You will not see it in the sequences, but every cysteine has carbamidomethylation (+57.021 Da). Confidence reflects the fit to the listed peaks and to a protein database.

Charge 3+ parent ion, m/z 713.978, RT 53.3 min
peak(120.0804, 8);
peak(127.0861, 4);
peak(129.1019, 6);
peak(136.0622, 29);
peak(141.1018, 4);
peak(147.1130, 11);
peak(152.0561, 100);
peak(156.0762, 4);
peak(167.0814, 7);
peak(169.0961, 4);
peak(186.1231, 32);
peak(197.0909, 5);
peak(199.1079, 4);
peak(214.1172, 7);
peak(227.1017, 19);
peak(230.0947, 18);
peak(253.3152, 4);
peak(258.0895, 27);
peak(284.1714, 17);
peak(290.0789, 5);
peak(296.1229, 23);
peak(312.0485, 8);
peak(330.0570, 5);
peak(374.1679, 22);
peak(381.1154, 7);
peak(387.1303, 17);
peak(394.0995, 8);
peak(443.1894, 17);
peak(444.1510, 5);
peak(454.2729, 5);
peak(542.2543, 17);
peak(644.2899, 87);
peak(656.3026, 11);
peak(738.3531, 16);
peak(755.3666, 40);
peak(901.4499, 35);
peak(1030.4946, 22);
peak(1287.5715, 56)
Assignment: NVS[+79.9663]PEFVPCEGEGGFGLHK
Estimated probability: 0.99
Elemental formula: C91H135N24O32PS
Calculated mass: 2138.9133 Da
Bonds covered: 8 of 18
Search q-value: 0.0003
Source protein: Centrosomal protein of 152 kDa (CEP152, O94986)
Organism: Homo sapiens
Precursor neutral mass: 2138.912 Da
Fragment ions:
F immonium: 120.0804
y1-H2O: 129.1019
y1: 147.1130
a2: 186.1231
b2-NH3: 197.0909
int(PE-CO): 199.1079
b2: 214.1172
int(PE): 227.1017
int(PC-CO): 230.0947
int(PC): 258.0895
y2: 284.1714
int(CE): 290.0789
int(PEF): 374.1679
b3: 381.1154
int(PCE): 387.1303
int(S[+79.9663]PE): 394.0995
int(PCEG): 444.1510
y4: 454.2729
y12^2: 644.2899
b6-H3PO4: 656.3026
b7-H3PO4: 755.3666
y9: 901.4499
y10: 1030.4946
y12: 1287.5715

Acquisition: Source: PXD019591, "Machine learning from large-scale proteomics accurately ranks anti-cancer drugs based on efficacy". Taxonomy: Homo sapiens. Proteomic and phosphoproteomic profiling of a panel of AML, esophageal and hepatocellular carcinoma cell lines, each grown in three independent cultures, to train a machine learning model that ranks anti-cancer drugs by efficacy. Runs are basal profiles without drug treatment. Experimental condition: material: cancer cell line. Cleaved with trypsin. The spectra were recorded on Q Exactive Plus.